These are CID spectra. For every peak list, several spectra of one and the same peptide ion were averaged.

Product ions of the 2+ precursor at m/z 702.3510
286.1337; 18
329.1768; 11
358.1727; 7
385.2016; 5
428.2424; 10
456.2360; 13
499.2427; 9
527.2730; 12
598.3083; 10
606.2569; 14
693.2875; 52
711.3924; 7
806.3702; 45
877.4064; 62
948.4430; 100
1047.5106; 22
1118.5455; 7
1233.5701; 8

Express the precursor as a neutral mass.
1402.687 Da; that is (m/z − 1.00728) times 2.

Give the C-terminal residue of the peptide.
Residue: arginine (R).

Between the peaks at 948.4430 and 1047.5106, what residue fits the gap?
Measured gap 99.0676 versus residue mass 99.0684: a match to valine (V).

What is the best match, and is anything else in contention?
VADAVAALSC[Carbamidomethyl]EAAR
ID confidence: very strong

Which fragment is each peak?
b3 at 286.1337, a5 at 428.2424, b5 at 456.2360, b6 at 527.2730, b7 at 598.3083, y5 at 606.2569, y6 at 693.2875, b8 at 711.3924, y7 at 806.3702, y8 at 877.4064, y9 at 948.4430, y10 at 1047.5106, y11 at 1118.5455, y12 at 1233.5701

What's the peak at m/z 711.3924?
The signal at m/z 711.3924 corresponds to b8, namely the first 8 residues (VADAVAAL), charge 1+.